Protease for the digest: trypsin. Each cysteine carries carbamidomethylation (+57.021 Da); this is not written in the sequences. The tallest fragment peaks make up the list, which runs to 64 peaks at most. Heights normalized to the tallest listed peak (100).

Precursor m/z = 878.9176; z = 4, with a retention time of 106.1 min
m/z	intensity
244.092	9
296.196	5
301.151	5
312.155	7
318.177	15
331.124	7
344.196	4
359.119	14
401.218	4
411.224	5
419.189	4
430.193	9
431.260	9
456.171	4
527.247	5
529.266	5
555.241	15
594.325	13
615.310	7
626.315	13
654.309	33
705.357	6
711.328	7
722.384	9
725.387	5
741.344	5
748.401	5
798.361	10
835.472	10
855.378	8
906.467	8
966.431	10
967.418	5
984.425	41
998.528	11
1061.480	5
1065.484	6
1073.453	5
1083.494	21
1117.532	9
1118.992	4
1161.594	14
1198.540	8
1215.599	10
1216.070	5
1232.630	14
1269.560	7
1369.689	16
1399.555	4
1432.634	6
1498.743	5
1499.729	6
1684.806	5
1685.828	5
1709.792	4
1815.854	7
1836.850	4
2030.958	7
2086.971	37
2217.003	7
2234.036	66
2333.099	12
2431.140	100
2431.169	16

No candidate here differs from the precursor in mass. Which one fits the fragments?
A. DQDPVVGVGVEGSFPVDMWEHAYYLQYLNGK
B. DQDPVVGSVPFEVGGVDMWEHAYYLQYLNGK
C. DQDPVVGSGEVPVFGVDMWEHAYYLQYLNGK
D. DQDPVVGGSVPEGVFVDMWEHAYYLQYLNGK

C. Matched ions (b and y): 18 for A, 20 for B, 26 for C and 20 for D.

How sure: 99%
Annotation: y18 at 2234.036, b10 at 984.425, y17 at 2086.971, b6 at 654.309, b11 at 1083.494, y11 at 1369.689, b5 at 555.241, y3 at 318.177, y10 at 1232.630, y9 at 1161.594, b3 at 359.119, a6 at 626.315, y5 at 594.325, y19 at 2333.099, y8 at 998.528, b8 at 798.361, y7 at 835.472, y4 at 431.260, y18^2+ at 1117.532, b2 at 244.092, y6 at 722.384, b9 at 855.378, b7 at 711.328, y14 at 1815.854, int DPV at 312.155, int PVFGVD at 615.310, a3 at 331.124, y18-NH3 at 2217.003, b11-H2O at 1065.484, y6-NH3 at 705.357, int PVV at 296.196, y12 at 1498.743, a5 at 527.247, y3-NH3 at 301.151, y13 at 1684.806, int DPVV at 411.224, int PVF at 344.196, int FGVD at 419.189, int PVFG at 401.218, b4 at 456.171